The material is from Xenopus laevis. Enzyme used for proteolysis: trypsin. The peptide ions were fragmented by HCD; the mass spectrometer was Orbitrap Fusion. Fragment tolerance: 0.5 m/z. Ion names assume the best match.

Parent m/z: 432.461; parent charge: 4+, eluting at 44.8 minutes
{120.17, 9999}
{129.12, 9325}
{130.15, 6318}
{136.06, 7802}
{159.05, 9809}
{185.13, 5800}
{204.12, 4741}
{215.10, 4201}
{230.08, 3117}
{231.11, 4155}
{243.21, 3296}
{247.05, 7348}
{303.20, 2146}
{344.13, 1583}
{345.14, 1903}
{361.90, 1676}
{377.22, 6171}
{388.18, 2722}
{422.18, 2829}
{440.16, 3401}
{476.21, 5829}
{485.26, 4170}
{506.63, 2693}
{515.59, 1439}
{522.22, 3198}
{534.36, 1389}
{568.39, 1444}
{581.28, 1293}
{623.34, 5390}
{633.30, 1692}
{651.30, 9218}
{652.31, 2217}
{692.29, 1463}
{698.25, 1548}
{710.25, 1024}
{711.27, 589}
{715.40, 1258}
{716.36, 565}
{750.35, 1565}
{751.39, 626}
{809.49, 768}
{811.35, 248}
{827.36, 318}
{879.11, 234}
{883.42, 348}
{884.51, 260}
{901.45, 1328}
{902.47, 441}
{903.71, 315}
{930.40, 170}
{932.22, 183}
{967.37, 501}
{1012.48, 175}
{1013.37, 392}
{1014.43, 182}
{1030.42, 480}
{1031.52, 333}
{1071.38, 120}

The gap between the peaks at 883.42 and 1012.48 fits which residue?
With a residue mass of 129.04, glutamate (E) matches the gap of 129.06.

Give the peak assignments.
  204.12 y2
  303.20 y3
  568.39 y5
  715.40 y6
  901.45 y8
  1030.42 y9
  515.59 y9++
  344.13 y9+++
  883.42 b7
  1012.48 b8
  129.12 y1-H2O
  698.25 y6-NH3
  827.36 y7-NH3
  422.18 b3-H2O or y4-H2O
  440.16 y4 or b3
  506.63 b8++ or y9-H2O++
  120.17 imm. F
  136.06 imm. Y
  159.05 imm. W
  716.36 y6 M+1
  902.47 y8 M+1
  1031.52 y9 M+1

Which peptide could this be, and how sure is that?
EYFAWEGEFKHVGK
Estimated probability: 99%
Other contenders: none in contention

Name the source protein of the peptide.
Elongation factor 1-gamma-B (eef1g-b, Q91375), residues 415 to 428; the same sequence is also encoded elsewhere (other genes: 3).

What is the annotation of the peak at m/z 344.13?
m/z 344.13, ion y9+++, the last 9 residues (EGEFKHVGK), charge 3+.

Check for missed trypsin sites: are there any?
1; cleavage was missed after K10.